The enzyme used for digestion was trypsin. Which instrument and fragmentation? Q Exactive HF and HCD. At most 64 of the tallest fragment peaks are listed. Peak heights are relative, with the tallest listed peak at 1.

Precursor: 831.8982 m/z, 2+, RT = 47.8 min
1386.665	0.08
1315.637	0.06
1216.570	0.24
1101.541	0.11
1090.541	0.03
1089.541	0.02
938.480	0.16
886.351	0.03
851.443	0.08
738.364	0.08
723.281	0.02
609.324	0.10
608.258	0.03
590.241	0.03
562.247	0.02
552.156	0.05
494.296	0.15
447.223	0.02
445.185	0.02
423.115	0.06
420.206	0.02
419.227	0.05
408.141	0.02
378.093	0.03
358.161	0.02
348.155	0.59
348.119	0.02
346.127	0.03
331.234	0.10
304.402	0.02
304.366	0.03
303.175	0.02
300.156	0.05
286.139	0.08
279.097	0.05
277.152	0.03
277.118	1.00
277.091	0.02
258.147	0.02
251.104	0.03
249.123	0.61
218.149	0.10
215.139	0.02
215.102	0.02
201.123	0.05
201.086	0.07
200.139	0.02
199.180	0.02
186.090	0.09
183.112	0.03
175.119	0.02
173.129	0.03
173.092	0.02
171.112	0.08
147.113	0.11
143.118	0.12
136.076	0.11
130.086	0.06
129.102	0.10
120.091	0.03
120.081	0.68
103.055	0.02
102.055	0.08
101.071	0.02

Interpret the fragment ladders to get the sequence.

Since the precursor at m/z 831.8982 has charge 2+, its neutral mass is 1661.782 Da.

Start at 19.018 (water plus a proton) and follow the y series from the C-terminus:
y1 147.113: +128.095 = K
y2 218.149: +71.036 = A
y3 331.234: +113.085 = L/I
y4 494.296: +163.062 = Y
y5 609.324: +115.028 = D
y6 738.364: +129.040 = E
y7 851.443: +113.079 = L/I
y8 938.480: +87.037 = S
y9 1101.541: +163.061 = Y
y10 1216.570: +115.029 = D
y11 1315.637: +99.067 = V
y12 1386.665: +71.028 = A
Beyond the last y ion, up to the whole peptide (MH+): 276.12 = a gap that may be E + F (this step gives no order)

Take a proton (1.007) as the start and read the b series from the N-terminus:
b2 277.118: +276.111 = a gap that may be E + F (this step gives no order)
b3 348.155: +71.037 = A
b4 447.223: +99.068 = V
b5 562.247: +115.024 = D

Combined: <276.111>AVDYSLEDYLAK. These steps give only the mass of each gap. Each L may be isoleucine.

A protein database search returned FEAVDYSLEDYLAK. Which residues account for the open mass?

276.111 Da is FE, whose residues add up to 276.111.
The whole peptide comes to 1661.782 Da, against 1661.782 measured.

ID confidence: almost certain
Ion assignments: 102.055 immonium E | 120.081 immonium F | 129.102 y1-H2O | 130.086 y1-NH3 | 136.076 immonium Y | 143.118 int. AV-CO | 147.113 y1 | 171.112 int. AV | 173.092 int. EA-CO | 200.139 y2-H2O | 201.086 int. EA | 201.123 y2-NH3 | 215.102 int. VD | 218.149 y2 | 249.123 a2 | 251.104 int. YS | 277.118 b2 | 277.152 int. YL | 279.097 int. DY | 286.139 int. AVD | 300.156 int. EAV | 331.234 y3 | 348.155 b3 | 358.161 int. LED | 408.141 int. EDY | 419.227 a4 | 447.223 b4 | 494.296 y4 | 562.247 b5 | 609.324 y5 | 738.364 y6 | 851.443 y7 | 938.480 y8 | 1101.541 y9 | 1216.570 y10 | 1315.637 y11 | 1386.665 y12